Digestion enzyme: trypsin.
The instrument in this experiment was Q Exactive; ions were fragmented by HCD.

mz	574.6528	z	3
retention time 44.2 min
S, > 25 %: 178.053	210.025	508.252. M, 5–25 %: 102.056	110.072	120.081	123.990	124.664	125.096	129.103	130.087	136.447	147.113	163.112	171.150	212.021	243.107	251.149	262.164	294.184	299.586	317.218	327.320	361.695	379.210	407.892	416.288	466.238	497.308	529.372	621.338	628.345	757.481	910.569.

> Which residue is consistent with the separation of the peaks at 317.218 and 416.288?
It works out to 99.070, which fits valine (V) (residue mass 99.068).

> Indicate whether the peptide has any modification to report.
No, there is none to report.

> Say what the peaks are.
  147.113 y1
  317.218 y3
  416.288 y4
  529.372 y5
  757.481 y7
  251.149 b2
  379.210 b3
  508.252 b4
  621.338 b5
  361.695 b6 2+
  129.103 y1-H2O
  130.087 y1-NH3
  102.056 immonium E
  110.072 immonium H

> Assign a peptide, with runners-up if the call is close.
IHQEITNEDLLVAVK, 0.99